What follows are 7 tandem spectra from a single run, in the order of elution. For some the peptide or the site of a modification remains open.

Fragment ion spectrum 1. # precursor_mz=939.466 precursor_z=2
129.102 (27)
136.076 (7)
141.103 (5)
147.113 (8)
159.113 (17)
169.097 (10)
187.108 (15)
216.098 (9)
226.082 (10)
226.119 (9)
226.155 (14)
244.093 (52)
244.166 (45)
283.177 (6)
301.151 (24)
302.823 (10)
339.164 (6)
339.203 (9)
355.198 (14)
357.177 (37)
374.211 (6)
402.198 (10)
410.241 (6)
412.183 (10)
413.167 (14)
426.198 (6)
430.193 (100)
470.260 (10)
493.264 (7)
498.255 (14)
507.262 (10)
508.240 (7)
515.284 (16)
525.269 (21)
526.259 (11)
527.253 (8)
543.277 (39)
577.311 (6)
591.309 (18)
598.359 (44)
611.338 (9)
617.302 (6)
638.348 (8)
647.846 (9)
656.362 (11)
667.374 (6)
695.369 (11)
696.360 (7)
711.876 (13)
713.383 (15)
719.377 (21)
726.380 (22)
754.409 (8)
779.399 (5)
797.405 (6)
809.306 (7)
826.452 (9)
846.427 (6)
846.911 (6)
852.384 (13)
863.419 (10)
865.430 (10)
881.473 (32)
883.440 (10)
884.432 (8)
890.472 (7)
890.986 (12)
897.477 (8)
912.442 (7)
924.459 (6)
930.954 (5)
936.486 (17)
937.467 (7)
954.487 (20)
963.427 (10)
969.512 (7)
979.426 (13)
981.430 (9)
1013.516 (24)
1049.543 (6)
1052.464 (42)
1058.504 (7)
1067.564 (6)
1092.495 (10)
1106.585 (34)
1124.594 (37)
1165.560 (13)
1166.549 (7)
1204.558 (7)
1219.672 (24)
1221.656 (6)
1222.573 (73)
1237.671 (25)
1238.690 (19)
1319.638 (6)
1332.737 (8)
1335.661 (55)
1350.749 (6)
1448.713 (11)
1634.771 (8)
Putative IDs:
1. SVNEILGLAESS(+79.97)PKEPK: 95%
Mods: phosphorylation on S12 | Calculated mass: 1876.9183 Da | Share of listed intensity explained: 61% | Bond coverage: 12 of 16 | Taxon: Mus musculus
Marked peaks: y1-18 at 129.102 | y1 at 147.113 | a2 at 159.113 | b2-18 at 169.097 | b2 at 187.108 | internal-NE-28 at 216.098 | internal-NE-18 at 226.082 | y2-18 at 226.155 | internal-NE at 244.093 | y2 at 244.166 | b3 at 301.151 | y3-18 at 355.198 | internal-NEI at 357.177 | a4 at 402.198 | b4-18 at 412.183 | b4-17 at 413.167 | b4 at 430.193 | internal-NEIL at 470.260 | a5 at 515.284 | b5-18 at 525.269 | b5 at 543.277 | y5 at 598.359 | b6-18 at 638.348 | b6 at 656.362 | y6-98 at 667.374 | b7-18 at 695.369 | b7-17 at 696.360 | b7 at 713.383 | y7-98 at 754.409 | y7 at 852.384 | prec-98^2 at 890.472 | prec-17^2 at 930.954 | y9-98 at 954.487 | y8-18 at 963.427 | y8 at 981.430 | y9 at 1052.464 | y11-98 at 1124.594 | y10 at 1165.560 | y11-18 at 1204.558 | y11 at 1222.573 | y12-98 at 1237.671 | y12 at 1335.661 | b15 at 1634.771

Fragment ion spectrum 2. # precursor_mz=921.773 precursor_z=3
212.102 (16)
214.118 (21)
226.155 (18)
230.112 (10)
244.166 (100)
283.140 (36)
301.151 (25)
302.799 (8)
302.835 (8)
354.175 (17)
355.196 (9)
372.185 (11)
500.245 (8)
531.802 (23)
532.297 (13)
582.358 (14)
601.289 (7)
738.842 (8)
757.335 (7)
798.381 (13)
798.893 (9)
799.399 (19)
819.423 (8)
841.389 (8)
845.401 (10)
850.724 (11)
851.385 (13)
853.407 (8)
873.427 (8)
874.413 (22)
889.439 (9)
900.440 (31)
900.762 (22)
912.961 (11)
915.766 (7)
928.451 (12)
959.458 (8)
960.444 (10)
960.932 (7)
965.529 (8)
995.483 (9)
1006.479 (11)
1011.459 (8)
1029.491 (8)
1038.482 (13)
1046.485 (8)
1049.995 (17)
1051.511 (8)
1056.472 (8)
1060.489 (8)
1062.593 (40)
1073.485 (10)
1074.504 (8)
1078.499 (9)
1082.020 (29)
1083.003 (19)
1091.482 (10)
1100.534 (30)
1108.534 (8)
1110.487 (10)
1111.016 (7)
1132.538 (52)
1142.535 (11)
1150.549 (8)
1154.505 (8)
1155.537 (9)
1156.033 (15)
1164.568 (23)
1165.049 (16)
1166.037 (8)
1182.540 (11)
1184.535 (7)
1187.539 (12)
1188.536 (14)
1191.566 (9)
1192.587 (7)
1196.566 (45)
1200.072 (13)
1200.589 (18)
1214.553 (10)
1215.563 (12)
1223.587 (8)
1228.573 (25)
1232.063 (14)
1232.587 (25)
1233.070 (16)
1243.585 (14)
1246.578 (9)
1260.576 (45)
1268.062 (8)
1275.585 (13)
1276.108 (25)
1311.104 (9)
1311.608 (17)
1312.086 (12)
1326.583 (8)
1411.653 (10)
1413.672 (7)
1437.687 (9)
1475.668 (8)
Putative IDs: unknown

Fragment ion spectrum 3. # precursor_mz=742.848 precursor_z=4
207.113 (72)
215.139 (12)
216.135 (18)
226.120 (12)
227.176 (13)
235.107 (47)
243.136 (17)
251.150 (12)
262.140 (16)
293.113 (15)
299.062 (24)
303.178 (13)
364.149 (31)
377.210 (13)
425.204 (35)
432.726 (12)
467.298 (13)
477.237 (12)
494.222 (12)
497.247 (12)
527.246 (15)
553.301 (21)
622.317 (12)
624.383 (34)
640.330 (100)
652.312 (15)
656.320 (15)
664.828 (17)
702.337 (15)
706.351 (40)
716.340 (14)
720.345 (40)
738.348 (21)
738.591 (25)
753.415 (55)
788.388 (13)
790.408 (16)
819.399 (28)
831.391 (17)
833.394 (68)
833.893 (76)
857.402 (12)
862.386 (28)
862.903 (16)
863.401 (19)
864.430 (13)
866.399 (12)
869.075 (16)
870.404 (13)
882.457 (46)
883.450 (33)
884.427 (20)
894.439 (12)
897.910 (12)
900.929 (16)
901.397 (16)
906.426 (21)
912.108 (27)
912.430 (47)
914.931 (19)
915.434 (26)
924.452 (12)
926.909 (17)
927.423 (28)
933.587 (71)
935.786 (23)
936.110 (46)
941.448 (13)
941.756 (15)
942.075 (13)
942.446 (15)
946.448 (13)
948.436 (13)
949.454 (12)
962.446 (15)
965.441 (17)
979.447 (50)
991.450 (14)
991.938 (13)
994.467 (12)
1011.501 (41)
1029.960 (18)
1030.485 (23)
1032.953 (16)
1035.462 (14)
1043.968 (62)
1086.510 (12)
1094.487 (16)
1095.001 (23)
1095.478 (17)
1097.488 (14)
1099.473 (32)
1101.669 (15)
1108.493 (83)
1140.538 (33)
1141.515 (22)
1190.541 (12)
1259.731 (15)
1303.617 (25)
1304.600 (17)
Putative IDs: unknown

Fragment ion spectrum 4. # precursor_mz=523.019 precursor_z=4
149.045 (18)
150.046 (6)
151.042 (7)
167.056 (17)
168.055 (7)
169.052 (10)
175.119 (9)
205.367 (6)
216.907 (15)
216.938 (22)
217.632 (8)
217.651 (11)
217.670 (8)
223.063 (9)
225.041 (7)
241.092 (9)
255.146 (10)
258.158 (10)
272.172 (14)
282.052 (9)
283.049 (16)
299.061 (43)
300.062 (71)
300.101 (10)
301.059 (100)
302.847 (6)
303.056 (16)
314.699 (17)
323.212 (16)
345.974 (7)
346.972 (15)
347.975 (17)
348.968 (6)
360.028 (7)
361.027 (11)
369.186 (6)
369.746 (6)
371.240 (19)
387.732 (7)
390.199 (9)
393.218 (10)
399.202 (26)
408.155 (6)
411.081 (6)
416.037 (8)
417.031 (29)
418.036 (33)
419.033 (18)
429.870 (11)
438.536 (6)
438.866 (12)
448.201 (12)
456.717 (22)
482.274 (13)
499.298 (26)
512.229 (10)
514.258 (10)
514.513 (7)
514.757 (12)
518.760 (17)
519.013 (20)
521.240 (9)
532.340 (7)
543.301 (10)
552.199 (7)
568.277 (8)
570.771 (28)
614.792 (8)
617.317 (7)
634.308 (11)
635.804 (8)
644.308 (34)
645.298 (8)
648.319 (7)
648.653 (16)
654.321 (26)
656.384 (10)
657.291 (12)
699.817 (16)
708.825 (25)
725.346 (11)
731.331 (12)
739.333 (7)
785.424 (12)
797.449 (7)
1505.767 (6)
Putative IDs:
1. KARGFLEFVEDFIQVPR + a calcium ion in place of two protons (+37.947 Da) (site open): 90%
Taxon: Mus musculus
Marked peaks: y1 at 175.119 | y2-17 at 255.146 | y2 at 272.172 | y3 at 371.240 | b10^3 at 393.218 | y7-17^2 at 448.201 | y7^2 at 456.717 | y4-17 at 482.274 | y4 at 499.298 | y8-18^2 at 512.229 | prec-17^4 at 518.760 | prec-17^4 iso1 at 519.013 | y8^2 at 521.240 | b5-17 at 543.301 | y9^2 at 570.771 | y10^2 at 644.308 | y16^3 at 654.321 | b6-17 at 656.384 | b11-17^2 at 657.291 | y11-18^2 at 699.817 | y11^2 at 708.825 | b12^2 at 739.333 | b7-17 at 785.424

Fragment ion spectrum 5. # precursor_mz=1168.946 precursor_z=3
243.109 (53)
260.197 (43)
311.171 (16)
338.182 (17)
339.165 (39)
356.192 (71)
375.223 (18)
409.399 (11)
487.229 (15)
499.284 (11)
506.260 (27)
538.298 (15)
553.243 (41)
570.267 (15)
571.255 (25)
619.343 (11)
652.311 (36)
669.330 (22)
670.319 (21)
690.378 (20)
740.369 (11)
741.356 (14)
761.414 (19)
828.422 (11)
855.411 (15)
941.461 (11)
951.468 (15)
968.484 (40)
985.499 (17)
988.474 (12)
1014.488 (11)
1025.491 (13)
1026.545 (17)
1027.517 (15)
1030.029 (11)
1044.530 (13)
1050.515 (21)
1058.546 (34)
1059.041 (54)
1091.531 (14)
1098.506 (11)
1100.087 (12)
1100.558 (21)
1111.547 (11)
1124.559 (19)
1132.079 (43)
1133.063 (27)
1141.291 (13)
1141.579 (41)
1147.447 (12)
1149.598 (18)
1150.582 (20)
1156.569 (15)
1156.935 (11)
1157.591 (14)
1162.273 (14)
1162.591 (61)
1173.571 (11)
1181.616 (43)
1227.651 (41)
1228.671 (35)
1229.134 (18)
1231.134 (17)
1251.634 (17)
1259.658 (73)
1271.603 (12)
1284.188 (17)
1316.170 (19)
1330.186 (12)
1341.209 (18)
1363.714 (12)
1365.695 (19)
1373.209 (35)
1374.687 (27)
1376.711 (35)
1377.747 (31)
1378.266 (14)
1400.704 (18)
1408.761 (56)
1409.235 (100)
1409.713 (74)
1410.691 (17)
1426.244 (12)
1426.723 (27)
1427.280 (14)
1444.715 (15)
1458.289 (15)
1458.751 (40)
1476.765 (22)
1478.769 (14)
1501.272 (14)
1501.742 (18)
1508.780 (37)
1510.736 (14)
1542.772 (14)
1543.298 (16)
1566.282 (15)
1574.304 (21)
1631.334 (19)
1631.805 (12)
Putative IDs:
1. QNLMTVANLGVVFGPTLM(+15.99)RPQEETVAAIMDLK as its M+2 isotope: 90%
2. QNLMTVANLGVVFGP(+15.99)TLMRPQEETVAAIMDLK as its M+2 isotope: 10%
Mods: oxidation on M18 | Calculated mass: 3501.8034 Da | Share of listed intensity explained: 53% | Bond coverage: 19 of 31 | Taxon: Mus musculus
Marked peaks for the first candidate: b2 at 243.109 | y2 at 260.197 | b3-18 at 338.182 | b3-17 at 339.165 | b3 at 356.192 | y3 at 375.223 | b4 at 487.229 | y4 at 506.260 | b5-18 at 570.267 | b5-17 at 571.255 | y5 at 619.343 | b6-18 at 669.330 | b6-17 at 670.319 | y6 at 690.378 | b7-18 at 740.369 | b7-17 at 741.356 | y7 at 761.414 | b8-17 at 855.411 | b9-17 at 968.484 | b9 at 985.499 | b10-17 at 1025.491 | b19^2 at 1030.029 | y19^2 at 1058.546 | y19^2 iso1 at 1059.041 | b11-17 at 1124.559 | y20^2 at 1132.079 | b11 at 1141.579 | y21-64^2 at 1149.598 | prec-18^3 at 1162.273 | prec-17^3 at 1162.591 | y21^2 at 1181.616 | y23-64^2 at 1227.651 | y22^2 at 1231.134 | y23^2 at 1259.658 | y24-64^2 at 1284.188 | y24^2 at 1316.170 | y25-64^2 at 1341.209 | y25^2 at 1373.209 | y26^2 at 1408.761 | b14-18 at 1426.723 | y13 at 1444.715 | y27^2 at 1458.289 | y28^2 at 1508.780 | y29^2 at 1574.304

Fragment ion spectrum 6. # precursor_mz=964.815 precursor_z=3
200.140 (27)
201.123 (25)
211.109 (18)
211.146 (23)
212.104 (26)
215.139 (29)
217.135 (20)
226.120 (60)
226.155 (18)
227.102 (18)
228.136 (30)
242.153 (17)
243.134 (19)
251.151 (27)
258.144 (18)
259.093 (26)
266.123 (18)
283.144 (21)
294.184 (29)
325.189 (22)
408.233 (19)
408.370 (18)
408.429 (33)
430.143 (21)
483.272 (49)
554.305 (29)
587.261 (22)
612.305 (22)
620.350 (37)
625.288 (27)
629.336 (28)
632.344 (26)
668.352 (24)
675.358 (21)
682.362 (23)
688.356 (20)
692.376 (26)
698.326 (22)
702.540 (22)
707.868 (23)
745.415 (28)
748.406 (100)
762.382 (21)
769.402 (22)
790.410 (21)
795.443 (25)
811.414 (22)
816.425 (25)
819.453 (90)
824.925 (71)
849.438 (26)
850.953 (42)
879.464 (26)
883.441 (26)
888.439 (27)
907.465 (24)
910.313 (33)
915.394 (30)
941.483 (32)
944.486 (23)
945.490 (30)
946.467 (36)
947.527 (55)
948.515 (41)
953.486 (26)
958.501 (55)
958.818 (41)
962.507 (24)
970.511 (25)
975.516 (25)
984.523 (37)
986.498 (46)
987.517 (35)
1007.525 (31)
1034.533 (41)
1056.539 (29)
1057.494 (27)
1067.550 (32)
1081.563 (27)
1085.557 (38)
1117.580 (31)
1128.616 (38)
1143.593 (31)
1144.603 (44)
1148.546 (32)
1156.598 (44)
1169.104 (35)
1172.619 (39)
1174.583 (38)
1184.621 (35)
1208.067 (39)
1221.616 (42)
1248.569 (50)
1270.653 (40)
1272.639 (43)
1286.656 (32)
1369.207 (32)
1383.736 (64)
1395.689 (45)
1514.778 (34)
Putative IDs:
1. GRQEDAEEYLGFILNGLHEEMLSLK as its M+1 isotope: 60%
Marked peaks: b10-18^2 at 587.261 | y12^2 at 692.376 | b12^2 at 698.326 | b14^2 at 811.414 | y7 at 849.438 | y15^2 at 850.953 | b8 at 915.394 | b17-18^2 at 944.486 | b17^2 at 953.486 | prec-17^3 at 958.818 | y8 at 986.498 | y9-18 at 1081.563 | y20-18^2 at 1144.603 | y10 at 1156.598 | b21-17^2 at 1208.067 | b11 at 1248.569 | y11 at 1270.653 | y12 at 1383.736

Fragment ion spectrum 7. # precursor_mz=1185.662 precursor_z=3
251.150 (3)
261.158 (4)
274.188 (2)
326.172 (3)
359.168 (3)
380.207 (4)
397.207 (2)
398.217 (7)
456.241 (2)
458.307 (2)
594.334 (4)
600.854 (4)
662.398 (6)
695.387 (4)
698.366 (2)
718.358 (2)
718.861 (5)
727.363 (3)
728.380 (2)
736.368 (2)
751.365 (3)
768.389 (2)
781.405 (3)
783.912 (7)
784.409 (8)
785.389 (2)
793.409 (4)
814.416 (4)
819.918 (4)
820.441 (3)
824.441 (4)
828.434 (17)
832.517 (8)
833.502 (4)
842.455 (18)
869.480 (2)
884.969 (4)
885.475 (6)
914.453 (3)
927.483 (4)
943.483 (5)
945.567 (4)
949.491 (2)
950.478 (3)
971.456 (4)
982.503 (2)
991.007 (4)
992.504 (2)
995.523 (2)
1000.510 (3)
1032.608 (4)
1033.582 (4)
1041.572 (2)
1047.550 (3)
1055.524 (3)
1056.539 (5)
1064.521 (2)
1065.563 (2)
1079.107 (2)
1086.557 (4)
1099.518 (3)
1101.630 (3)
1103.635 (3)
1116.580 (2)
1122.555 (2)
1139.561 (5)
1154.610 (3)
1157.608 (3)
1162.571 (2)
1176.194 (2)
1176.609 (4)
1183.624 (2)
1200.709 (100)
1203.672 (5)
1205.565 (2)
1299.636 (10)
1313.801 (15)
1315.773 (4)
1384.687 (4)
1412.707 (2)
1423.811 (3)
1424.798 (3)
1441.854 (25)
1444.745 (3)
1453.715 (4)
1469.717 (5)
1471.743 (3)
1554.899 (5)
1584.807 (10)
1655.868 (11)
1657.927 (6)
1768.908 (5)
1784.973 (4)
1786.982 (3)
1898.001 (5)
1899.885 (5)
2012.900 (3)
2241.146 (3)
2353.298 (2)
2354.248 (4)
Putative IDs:
1. HIFPVTFPFNPSSLALETIQIPASLGLGFIARV as its M+2 isotope: 98%
Mods: none | Calculated mass: 3551.9544 Da | Share of listed intensity explained: 62% | Bond coverage: 20 of 32 | Taxon: Mus musculus
Marked peaks: b2 at 251.150 | internal-IF at 261.158 | y2 at 274.188 | b3-18 at 380.207 | b3 at 398.217 | y4 at 458.307 | b5 at 594.334 | y12^2 at 600.854 | y6 at 662.398 | b6 at 695.387 | b13-18^2 at 727.363 | b13^2 at 736.368 | b14-18^2 at 783.912 | b14-17^2 at 784.409 | b15-17^2 at 819.918 | b7-18 at 824.441 | b15^2 at 828.434 | y8 at 832.517 | b7 at 842.455 | b16^2 at 884.969 | b16^2 iso1 at 885.475 | b17^2 at 949.491 | b18-18^2 at 991.007 | y10 at 1032.608 | b19-18^2 at 1047.550 | b9 at 1086.557 | y12 at 1200.709 | y13 at 1313.801 | b12 at 1384.687 | y14-17 at 1424.798 | y14 at 1441.854 | b13-18 at 1453.715 | b13 at 1471.743 | b14 at 1584.807 | b15 at 1655.868 | b16 at 1768.908 | b17 at 1898.001 | b21 at 2353.298

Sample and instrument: Sample from Mus musculus. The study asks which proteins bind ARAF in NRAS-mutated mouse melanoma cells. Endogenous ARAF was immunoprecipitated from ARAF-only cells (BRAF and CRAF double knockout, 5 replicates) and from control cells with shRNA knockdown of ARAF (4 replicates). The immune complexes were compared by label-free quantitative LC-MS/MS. Conditions of this sample: strain: NRAS-mutated mouse melanoma cells; material: cultured melanoma cells; medium: HAM F-12 with 10% fetal bovine serum; extract: anti-ARAF immunoprecipitation, on-bead tryptic digest. The digestion used trypsin. Spectra were recorded on Q Exactive HF-X using HCD fragmentation.